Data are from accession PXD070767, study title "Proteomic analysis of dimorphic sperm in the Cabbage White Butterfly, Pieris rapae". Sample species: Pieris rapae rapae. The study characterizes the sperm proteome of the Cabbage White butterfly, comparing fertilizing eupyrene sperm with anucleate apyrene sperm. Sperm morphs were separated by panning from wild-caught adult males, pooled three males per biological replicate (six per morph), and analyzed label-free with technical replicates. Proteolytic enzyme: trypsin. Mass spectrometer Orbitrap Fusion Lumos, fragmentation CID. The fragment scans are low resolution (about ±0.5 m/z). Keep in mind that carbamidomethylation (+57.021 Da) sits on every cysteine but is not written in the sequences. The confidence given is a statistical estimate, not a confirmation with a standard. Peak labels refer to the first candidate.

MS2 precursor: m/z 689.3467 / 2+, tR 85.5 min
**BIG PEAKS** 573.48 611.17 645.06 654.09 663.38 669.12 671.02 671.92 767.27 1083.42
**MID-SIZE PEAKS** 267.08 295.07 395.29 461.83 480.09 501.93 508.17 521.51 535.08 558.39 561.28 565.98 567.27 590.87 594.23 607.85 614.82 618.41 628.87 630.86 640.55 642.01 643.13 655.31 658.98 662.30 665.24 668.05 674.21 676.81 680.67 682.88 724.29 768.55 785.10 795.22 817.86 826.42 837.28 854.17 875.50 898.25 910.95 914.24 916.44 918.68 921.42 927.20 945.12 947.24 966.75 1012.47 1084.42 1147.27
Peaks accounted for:
mz,ion
567.27,y5+
654.09,y6+
767.27,y7+
898.25,y8+
1012.47,y9+
1083.42,y10+
295.07,b2+
480.09,b4+
611.17,b5+
724.29,b6+
594.23,b5-NH3+
267.08,a2+
First choice: FFANMISTTAFK (prob. 99%)
Modified residues: none; Theoretical neutral mass: 1376.6799 Da; Precursor mass error: -0.7 ppm; Intensity explained: 26%; Bonds covered: 6 of 11; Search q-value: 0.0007